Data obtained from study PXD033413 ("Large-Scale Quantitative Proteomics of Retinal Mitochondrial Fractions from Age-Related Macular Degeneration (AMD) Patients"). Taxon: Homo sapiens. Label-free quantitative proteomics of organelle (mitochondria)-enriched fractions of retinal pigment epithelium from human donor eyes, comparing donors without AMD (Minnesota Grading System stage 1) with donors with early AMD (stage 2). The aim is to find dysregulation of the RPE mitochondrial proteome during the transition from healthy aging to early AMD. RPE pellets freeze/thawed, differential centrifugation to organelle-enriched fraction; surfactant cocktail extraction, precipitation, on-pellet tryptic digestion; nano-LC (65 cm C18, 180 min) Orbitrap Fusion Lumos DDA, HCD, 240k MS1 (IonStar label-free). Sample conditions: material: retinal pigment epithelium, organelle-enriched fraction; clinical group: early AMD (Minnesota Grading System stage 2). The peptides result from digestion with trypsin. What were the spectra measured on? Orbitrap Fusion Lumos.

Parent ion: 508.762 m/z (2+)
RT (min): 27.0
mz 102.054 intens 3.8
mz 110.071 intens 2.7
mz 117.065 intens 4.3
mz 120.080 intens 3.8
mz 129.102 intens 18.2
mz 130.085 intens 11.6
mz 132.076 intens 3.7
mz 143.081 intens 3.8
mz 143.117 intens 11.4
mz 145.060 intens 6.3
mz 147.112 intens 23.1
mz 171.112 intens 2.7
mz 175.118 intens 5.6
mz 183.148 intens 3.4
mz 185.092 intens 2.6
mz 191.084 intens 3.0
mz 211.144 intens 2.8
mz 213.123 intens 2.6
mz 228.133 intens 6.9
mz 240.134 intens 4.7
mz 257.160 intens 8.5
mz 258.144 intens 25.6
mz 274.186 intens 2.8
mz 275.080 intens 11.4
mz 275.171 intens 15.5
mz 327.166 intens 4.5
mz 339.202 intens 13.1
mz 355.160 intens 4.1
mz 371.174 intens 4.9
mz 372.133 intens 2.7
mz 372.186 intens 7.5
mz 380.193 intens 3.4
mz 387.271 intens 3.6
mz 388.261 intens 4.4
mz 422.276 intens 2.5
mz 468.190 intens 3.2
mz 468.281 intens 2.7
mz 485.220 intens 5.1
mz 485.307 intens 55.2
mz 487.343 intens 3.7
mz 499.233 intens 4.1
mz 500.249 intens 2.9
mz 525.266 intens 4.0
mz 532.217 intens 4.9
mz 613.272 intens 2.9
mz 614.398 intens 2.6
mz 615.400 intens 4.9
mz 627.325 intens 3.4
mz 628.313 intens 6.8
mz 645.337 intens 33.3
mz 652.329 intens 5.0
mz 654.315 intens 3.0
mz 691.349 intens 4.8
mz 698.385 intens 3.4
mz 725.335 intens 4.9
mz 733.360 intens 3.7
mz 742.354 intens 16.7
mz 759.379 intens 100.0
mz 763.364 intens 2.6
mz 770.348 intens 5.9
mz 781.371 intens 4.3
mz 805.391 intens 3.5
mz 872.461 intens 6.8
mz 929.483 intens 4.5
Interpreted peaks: {"147.112": "y1 +K", "275.171": "y2 +Q", "485.307": "y4 +PI", "645.337": "y5 +C[Carbamidomethyl]", "759.379": "y6 +N", "380.193": "y6^2+", "872.461": "y7 +I", "929.483": "y8 +G", "145.060": "b2 +SG", "258.144": "b3 +I", "372.186": "b4 +N", "532.217": "b5 +C[Carbamidomethyl]", "742.354": "b7 +PI", "129.102": "y1-18", "130.085": "y1-17", "257.160": "y2-18", "468.281": "y4-17", "628.313": "y5-17", "240.134": "b3-18", "355.160": "b4-17", "117.065": "a2", "500.249": "prec-17^2+", "143.117": "int(GI-28)", "171.112": "int(GI)", "183.148": "int(PI-28)", "211.144": "int(PI)", "228.133": "int(IN)", "275.080": "int(NC[Carbamidomethyl])", "339.202": "int(PIQ)", "371.174": "int(C[Carbamidomethyl]PI)", "372.133": "int(NC[Carbamidomethyl]P)", "499.233": "int(C[Carbamidomethyl]PIQ)"}
What it could be:
1. SGINC[Carbamidomethyl]PIQK - 99%
Mods: carbamidomethylation on C5
Formula: C42H73N13O14S
Theoretical neutral mass: 1015.5121 Da
Intensity explained: 78%
Bond coverage: 7 of 8
Source protein: NPC intracellular cholesterol transporter 2 (NPC2, P61916)
Protein positions: 95-103
Order not shown by the fragments: P6-I7